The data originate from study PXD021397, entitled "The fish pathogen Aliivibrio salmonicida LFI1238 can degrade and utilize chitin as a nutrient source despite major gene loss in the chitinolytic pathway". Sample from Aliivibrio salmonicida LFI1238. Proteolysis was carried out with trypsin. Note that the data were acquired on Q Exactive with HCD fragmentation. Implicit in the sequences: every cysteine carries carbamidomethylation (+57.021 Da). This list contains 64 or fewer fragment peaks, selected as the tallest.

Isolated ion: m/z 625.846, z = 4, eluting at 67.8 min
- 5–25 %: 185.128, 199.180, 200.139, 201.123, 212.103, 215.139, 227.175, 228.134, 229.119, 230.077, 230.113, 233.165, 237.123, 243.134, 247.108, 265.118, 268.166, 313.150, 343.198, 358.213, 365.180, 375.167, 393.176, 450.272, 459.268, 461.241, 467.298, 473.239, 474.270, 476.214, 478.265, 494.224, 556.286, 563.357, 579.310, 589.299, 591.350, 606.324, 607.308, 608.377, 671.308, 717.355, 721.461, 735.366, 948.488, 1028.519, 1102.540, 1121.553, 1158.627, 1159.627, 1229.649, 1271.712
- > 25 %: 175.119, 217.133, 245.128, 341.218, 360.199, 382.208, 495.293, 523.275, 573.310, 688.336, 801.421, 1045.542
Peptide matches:
* YTQTLQPGLNLIIPFIDNVGQR [confident]
Mods: none; Backbone bonds with an ion: 15 of 21; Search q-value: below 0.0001; Species: Aliivibrio salmonicida; Neutral mass: 2499.355 Da; Residues the ladder does not order: Y1-T2, P7-L11, G20-Q21
Peak assignments: 175.119: y1, 199.180: internal-LI-CO, 200.139: internal-LN-CO, 201.123: internal-ID-CO, 212.103: internal-TQ-H2O, 215.139: internal-TL, 217.133: internal-PF-CO, 227.175: internal-LI, 228.134: internal-LN, 229.119: internal-ID, 230.077: internal-DN, 230.113: internal-TQ, 237.123: a2, 245.128: internal-PF, 247.108: b2-H2O, 265.118: b2, 268.166: internal-PGL, 341.218: internal-LNL, 343.198: internal-QTL, 358.213: internal-IPF, 360.199: y3, 365.180: a3, 375.167: b3-H2O, 382.208: internal-PGLN, 393.176: b3, 459.268: y4, 473.239: internal-PFID, 476.214: b4-H2O, 494.224: b4, 495.293: internal-PGLNL, 523.275: y9(2+), 556.286: y5-NH3, 573.310: y5, 579.310: a5, 589.299: b5-H2O, 607.308: b5, 608.377: internal-PGLNLI, 671.308: y6-NH3, 688.336: y6, 717.355: b6-H2O, 735.366: b6, 801.421: y7, 948.488: y8, 1028.519: y9-NH3, 1045.542: y9, 1158.627: y10, 1159.627: y10 iso1, 1229.649: b11, 1271.712: y11